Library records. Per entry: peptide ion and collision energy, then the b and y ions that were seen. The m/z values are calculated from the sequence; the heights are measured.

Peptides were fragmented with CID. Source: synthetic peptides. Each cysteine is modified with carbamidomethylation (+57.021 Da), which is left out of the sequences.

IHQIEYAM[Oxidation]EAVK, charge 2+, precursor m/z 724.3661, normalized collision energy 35
- 246.18 = 1 y2
- 251.15 = 48 b2
- 317.22 = 2 y3
- 379.21 = 39 b3
- 414.20 = 1 y7^2
- 428.22 = 1 b7^2
- 446.26 = 3 y4
- 492.29 = 16 b4
- 501.74 = 1 b8^2
- 535.27 = 1 y9^2
- 566.26 = 1 b9^2
- 593.30 = 11 y5
- 599.29 = 3 y10^2
- 601.78 = 5 b10^2
- 621.34 = 15 b5
- 651.31 = 3 b11^2
- 664.33 = 14 y6
- 667.82 = 73 y11^2
- 784.40 = 10 b6
- 827.40 = 26 y7
- 855.44 = 8 b7
- 956.44 = 48 y8
- 1002.47 = 4 b8
- 1069.52 = 60 y9
- 1131.51 = 5 b9
- 1197.58 = 100 y10
- 1202.55 = 6 b10
- 1301.62 = 10 b11
- 1334.64 = 1 y11

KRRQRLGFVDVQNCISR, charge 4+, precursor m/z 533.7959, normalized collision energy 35
- 175.12 = 8 y1
- 188.12 = 1 y3^2
- 221.16 = 1 b3^2
- 262.15 = 7 y2
- 268.14 = 2 y4^2
- 280.19 = 1 b6^3
- 285.19 = 1 b4^2
- 285.20 = 1 b2
- 299.19 = 1 b7^3
- 325.16 = 4 y5^2
- 348.22 = 2 b8^3
- 363.24 = 2 b5^2
- 375.24 = 11 y3
- 381.24 = 3 b9^3
- 389.19 = 5 y6^2
- 419.58 = 100 b10^3
- 419.78 = 100 b6^2
- 438.72 = 6 y7^2
- 441.30 = 4 b3
- 448.29 = 6 b7^2
- 452.61 = 28 b11^3
- 495.29 = 28 b12^3
- 521.82 = 35 b8^2
- 521.94 = 35 y13^3
- 535.27 = 1 y4
- 564.63 = 3 y14^3
- 569.36 = 5 b4
- 571.36 = 8 b9^2
- 619.30 = 10 y10^2
- 624.34 = 10 b15^3
- 628.87 = 19 b10^2
- 647.81 = 9 y11^2
- 649.31 = 34 y5
- 653.35 = 8 b16^3
- 678.40 = 27 b11^2
- 704.36 = 5 y12^2
- 725.46 = 3 b5
- 742.43 = 17 b12^2
- 777.37 = 7 y6
- 782.41 = 3 y13^2
- 799.46 = 3 b13^2
- 838.55 = 1 b6
- 846.44 = 1 y14^2
- 876.44 = 6 y7
- 879.47 = 1 b14^2
- 895.57 = 1 b7
- 924.49 = 1 y15^2
- 979.53 = 1 b16^2
- 991.46 = 1 y8
- 1002.54 = 1 y16^2
- 1042.64 = 1 b8
- 1294.62 = 1 y11

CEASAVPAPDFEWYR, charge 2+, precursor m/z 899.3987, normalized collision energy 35
- 290.08 = 1 b2
- 338.18 = 1 y2
- 361.12 = 5 b3
- 448.15 = 1 b4
- 519.19 = 3 b5
- 524.26 = 1 y3
- 542.25 = 1 y8^2
- 618.26 = 20 b6
- 640.31 = 1 y10^2
- 653.30 = 1 y4
- 675.83 = 1 y11^2
- 715.31 = 1 b7
- 754.86 = 1 y13^2
- 786.35 = 4 b8
- 800.37 = 1 y5
- 883.40 = 1 b9
- 915.40 = 1 y6
- 998.42 = 1 b10
- 1012.45 = 6 y7
- 1083.49 = 1 y8
- 1145.49 = 1 b11
- 1180.54 = 100 y9
- 1274.54 = 1 b12
- 1279.61 = 9 y10
- 1350.65 = 2 y11
- 1437.68 = 1 y12
- 1460.62 = 1 b13
- 1508.72 = 1 y13
- 1623.68 = 1 b14
- 1637.76 = 1 y14

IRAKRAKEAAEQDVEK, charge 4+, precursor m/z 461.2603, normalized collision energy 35
- 138.58 = 1 y2^2
- 147.11 = 4 y1
- 157.11 = 1 b4^3
- 171.12 = 1 b3^2
- 188.12 = 1 y3^2
- 209.15 = 1 b5^3
- 235.17 = 1 b4^2
- 245.63 = 1 y4^2
- 270.19 = 1 b2
- 275.52 = 1 b7^3
- 276.16 = 5 y2
- 309.66 = 1 y5^2
- 313.22 = 1 b5^2
- 318.54 = 1 b8^3
- 341.23 = 1 b3
- 348.74 = 1 b6^2
- 374.18 = 1 y6^2
- 375.22 = 16 y3
- 406.54 = 1 y11^3
- 409.70 = 31 y7^2
- 412.78 = 4 b7^2
- 451.60 = 4 b12^3
- 469.32 = 3 b4
- 477.30 = 9 b8^2
- 490.25 = 100 y4
- 501.27 = 1 y13^3
- 509.74 = 1 y9^2
- 512.82 = 17 b9^2
- 524.95 = 2 y14^3
- 573.79 = 1 y10^2
- 576.98 = 4 y15^3
- 609.30 = 1 y11^2
- 612.86 = 17 b11^2
- 618.31 = 20 y5
- 625.43 = 1 b5
- 676.89 = 7 b12^2
- 687.35 = 1 y12^2
- 696.46 = 1 b6
- 734.40 = 7 b13^2
- 747.35 = 9 y6
- 751.40 = 1 y13^2
- 783.94 = 8 b14^2
- 786.92 = 1 y14^2
- 818.39 = 2 y7
- 824.56 = 1 b7
- 889.43 = 1 y8
- 1018.47 = 1 y9

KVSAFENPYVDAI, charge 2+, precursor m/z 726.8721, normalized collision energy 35
- 203.14 = 1 y2
- 228.17 = 1 b2
- 315.20 = 1 b3
- 318.17 = 5 y3
- 386.24 = 4 b4
- 388.70 = 1 b7^2
- 417.23 = 2 y4
- 437.23 = 1 b8^2
- 518.76 = 2 b9^2
- 533.31 = 7 b5
- 568.29 = 7 b10^2
- 580.30 = 1 y5
- 625.81 = 33 b11^2
- 661.32 = 100 b12^2
- 662.35 = 15 b6
- 677.35 = 22 y6
- 776.39 = 24 b7
- 791.39 = 9 y7
- 873.45 = 1 b8
- 920.44 = 3 y8
- 1036.51 = 12 b9
- 1067.50 = 4 y9
- 1135.58 = 33 b10
- 1138.54 = 2 y10
- 1225.57 = 2 y11
- 1250.61 = 9 b11
- 1321.64 = 4 b12
- 1324.64 = 1 y12

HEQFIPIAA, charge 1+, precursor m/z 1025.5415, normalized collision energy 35
- 371.23 = 3 y4
- 395.17 = 3 b3
- 484.31 = 1 y5
- 542.24 = 15 b4
- 631.38 = 1 y6
- 655.32 = 100 b5
- 752.37 = 4 b6
- 759.44 = 3 y7
- 865.46 = 14 b7
- 888.48 = 1 y8
- 936.49 = 30 b8